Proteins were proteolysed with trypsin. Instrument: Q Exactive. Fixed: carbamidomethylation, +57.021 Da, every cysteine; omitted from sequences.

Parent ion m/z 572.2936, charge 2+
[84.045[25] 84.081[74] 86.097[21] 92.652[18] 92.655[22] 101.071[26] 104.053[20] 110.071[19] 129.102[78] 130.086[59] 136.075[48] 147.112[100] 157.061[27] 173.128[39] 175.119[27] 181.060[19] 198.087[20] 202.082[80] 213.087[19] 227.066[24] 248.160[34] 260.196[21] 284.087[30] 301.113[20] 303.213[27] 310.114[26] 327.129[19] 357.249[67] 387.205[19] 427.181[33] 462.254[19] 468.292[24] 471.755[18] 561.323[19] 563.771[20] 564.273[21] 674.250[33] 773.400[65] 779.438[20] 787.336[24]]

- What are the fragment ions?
  147.112 -> y1 | 260.196 -> y2 | 357.249 -> y3 | 779.438 -> y7 | 471.755 -> y8²⁺ | 202.082 -> b2 | 674.250 -> b6 | 787.336 -> b7 | 129.102 -> y1-H2O | 130.086 -> y1-NH3 | 310.114 -> int GHD | 84.081 -> immonium K-NH3 | 86.097 -> immonium L/I | 110.071 -> immonium H | 136.075 -> immonium Y

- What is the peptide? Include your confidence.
    SNYGHDIPLK [99%]
Further peaks fit a co-eluting peptide: QDGAPDVDVTK, charge 2, m/z 572.78; its peaks: 248.160 -> y2 | 301.113 -> b3 | 462.254 -> y4 | 561.323 -> y5 | 773.400 -> y7